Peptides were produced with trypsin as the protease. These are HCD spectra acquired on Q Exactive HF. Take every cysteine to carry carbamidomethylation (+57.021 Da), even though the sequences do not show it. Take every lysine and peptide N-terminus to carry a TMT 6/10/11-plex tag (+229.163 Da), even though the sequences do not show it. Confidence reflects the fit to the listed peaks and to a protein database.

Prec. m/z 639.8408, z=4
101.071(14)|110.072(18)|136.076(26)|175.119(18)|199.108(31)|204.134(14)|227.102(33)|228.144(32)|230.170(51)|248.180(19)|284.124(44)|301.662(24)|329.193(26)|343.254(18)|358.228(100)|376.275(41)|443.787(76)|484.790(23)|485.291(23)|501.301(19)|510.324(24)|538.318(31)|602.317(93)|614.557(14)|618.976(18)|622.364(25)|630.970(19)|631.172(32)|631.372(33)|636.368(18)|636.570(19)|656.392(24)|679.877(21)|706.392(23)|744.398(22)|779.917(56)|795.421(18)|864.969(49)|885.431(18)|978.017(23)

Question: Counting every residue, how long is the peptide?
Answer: A total of 20 residues.

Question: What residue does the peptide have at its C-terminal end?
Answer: Arginine (R)

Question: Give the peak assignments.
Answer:
m/z 175.119: y1 +R
m/z 443.787: y6(2+)
m/z 501.301: y7(2+) +N(deam)
m/z 622.364: y9(2+) +IE
m/z 679.877: y10(2+) +D
m/z 744.398: y11(2+) +E
m/z 779.917: y12(2+) +A
m/z 864.969: y14(2+) +GL
m/z 978.017: y16(2+) +PE
m/z 358.228: b2 +AG
m/z 602.317: b4 +PM(ox)
m/z 885.431: b7 +PEG
m/z 538.318: b4-CH4SO
m/z 199.108: int(TP)
m/z 227.102: int(PE)
m/z 284.124: int(PEG)
m/z 230.170: tag ion

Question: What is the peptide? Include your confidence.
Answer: AGPM(ox)PEGLAEDIEN(deam)GKVTPR, probability 98%

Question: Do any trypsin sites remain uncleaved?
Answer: 1, namely after K16.

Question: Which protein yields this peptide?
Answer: Elongation factor 2 (EF2, I0CF14), residues 592 to 611.

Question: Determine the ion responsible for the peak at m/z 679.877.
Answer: m/z 679.877 corresponds to y10(2+), i.e. the last 10 residues (DIENGKVTPR), charge 2+.